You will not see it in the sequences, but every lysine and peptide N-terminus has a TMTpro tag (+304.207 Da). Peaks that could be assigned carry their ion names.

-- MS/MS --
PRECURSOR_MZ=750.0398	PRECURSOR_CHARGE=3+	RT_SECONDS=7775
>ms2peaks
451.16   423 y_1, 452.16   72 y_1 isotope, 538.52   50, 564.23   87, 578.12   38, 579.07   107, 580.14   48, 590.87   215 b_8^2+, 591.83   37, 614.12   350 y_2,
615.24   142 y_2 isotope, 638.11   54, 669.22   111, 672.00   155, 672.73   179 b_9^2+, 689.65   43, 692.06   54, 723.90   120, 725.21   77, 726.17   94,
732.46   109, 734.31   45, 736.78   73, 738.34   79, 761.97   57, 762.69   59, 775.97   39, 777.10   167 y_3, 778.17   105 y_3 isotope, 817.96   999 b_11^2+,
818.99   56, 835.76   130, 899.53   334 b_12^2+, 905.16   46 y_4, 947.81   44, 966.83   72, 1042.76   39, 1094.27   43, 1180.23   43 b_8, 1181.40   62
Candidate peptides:
* AEEAAW[Dioxidation]DAYQYYK (0.85)
PTMs: dioxidation on W6
Formula: C91[13C]14H148N18[15N]4O32
Monoisotopic mass: 2247.0981 Da
Precursor mass error: -0.2 ppm
Intensity explained: 61%
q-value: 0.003
Observed mass: 2247.098 Da

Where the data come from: Sample from Bacillus phage SPO1. Infected lysate plus ligand (200 µM) heated 48–58 °C; soluble fraction reduced, alkylated, precipitated, trypsin/LysC digested, TMTpro 16-plex labelled, pooled, high-pH fractionated (6); Orbitrap Eclipse with FAIMS, 180-min nanoLC, SPS-MS3 quantification. Recorded for this sample: material: phage-infected cell lysate; extract: soluble protein after heat treatment (PISA); multiplexed conditions: buffer control, 3′3′-cGAMP 200 µM, 3′3′-cGG 200 µM; heat gradient 48–58 °C. Cleavage enzyme: trypsin. Mass spectrometer: Orbitrap Eclipse. Fragmentation method: CID. MS2 resolution: low (0.5 m/z tolerance).